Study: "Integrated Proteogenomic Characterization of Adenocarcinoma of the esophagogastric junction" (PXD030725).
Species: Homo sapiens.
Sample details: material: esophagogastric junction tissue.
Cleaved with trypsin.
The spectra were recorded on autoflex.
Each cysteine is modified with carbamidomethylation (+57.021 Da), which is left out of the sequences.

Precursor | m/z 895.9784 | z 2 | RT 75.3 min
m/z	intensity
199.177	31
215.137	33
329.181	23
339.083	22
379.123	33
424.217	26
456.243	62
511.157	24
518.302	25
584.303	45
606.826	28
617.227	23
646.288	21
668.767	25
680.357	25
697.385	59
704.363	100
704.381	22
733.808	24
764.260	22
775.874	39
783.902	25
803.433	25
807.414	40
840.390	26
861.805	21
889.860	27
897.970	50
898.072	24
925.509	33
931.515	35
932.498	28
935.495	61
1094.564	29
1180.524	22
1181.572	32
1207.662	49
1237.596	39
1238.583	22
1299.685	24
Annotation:
  518.302 y(4)
  704.381 y(6) +GE
  803.433 y(7) +V
  931.515 y(8) +Q
  1094.564 y(9) +Y
  1207.662 y(10) +L
  456.243 b(4)
  584.303 b(5) +Q
  697.385 b(6) +L
  680.357 b(6)-NH3
  329.181 a(3)
Plausible peptides:
#1 NELVQLYQVGEVRPF 0.99
Molecular formula: C82H127N21O24; Calculated monoisotopic mass: 1789.9363 Da; Precursor mass error: +3.3 ppm; Explained intensity: 30%; Source protein: Beta-1,4-glucuronyltransferase 1 (B4GAT1, O43505); Organism: Homo sapiens; Measured neutral mass: 1789.942 Da; Specificity: one end was not made by the enzyme; Order not fixed by the main ion series: N1-V4, G10-E11, V12-F15